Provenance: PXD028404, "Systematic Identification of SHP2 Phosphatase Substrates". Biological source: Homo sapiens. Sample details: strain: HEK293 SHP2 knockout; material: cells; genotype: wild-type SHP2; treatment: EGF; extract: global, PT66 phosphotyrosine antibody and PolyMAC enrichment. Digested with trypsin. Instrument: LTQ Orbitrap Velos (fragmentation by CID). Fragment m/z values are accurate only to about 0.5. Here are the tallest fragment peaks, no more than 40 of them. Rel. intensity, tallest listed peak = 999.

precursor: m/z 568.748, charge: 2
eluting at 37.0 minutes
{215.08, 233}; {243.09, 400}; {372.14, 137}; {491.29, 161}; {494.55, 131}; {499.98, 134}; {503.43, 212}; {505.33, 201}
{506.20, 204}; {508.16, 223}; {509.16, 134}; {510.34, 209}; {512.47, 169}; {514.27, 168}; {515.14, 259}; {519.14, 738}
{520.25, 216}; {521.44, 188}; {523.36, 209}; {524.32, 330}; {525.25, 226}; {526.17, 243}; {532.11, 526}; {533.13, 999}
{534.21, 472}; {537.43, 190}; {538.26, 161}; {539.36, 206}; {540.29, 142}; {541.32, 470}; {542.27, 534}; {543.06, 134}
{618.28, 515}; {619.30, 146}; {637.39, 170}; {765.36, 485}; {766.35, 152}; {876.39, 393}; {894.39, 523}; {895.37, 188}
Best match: IEEFVY[+79.9663]EK
Estimated confidence: 99%
Not ruled out: none in contention
Mods: phosphorylation on Y6 | Calculated mass: 1135.4839 Da | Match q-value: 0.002 | Taxon: Homo sapiens | Residues the ladder does not order: F4-K8
Marked peaks: 215.08 a2, 243.09 b2, 372.14 b3, 512.47 y7++, 519.14 y3 or b4, 618.28 y4 or b5, 765.36 y5, 766.35 y5 isotope, 894.39 y6, 895.37 y6 isotope